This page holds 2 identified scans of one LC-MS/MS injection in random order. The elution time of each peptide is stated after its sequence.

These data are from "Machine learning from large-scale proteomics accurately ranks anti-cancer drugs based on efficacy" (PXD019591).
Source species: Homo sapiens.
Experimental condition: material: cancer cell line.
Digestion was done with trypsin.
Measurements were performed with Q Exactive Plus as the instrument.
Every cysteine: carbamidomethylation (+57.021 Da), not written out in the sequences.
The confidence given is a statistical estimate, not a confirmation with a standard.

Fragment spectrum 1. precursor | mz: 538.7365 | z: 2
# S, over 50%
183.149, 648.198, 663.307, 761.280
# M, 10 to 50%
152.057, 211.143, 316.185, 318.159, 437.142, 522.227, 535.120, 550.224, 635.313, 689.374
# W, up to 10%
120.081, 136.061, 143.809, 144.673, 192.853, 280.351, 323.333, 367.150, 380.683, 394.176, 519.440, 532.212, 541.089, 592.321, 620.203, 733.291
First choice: S[+79.9663]DDHLIPIS (confident)
Fragment matches: b6 761.280, b6-H3PO4 663.307, internal IP-CO 183.149, b5 648.198, b5-H3PO4 550.224, internal IP 211.143, b4-H3PO4 437.142, y3 316.185, b4 535.120, a6 733.291, a5 620.203, b7-H3PO4++ 380.683
tR = 55.4 min

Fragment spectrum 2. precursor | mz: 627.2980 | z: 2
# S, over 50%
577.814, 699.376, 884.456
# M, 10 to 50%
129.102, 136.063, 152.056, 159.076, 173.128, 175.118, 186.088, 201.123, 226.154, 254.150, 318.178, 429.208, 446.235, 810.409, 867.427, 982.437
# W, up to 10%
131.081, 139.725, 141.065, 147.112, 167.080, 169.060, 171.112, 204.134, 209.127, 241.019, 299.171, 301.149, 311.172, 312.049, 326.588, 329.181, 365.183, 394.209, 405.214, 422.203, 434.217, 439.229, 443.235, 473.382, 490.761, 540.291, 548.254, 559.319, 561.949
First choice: ASLGQAS[+79.9663]IQNGK (confident)
Fragment matches: y7-H3PO4 699.376, y9-H3PO4 884.456, y3 318.178, y1-H2O 129.102, b3-H2O 254.150, y4-NH3 429.208, y4 446.235, y9 982.437, internal SL-CO 173.128, internal GQ 186.088, internal SL 201.123, b2 159.076, y5 559.319, y2 204.134, b4-H2O 311.172, internal LGQ 299.171, a2 131.081, y3-NH3 301.149, y1 147.112, b2-H2O 141.065, internal LG 171.112, b4 329.181, b5-H2O 439.229
tR = 33.0 min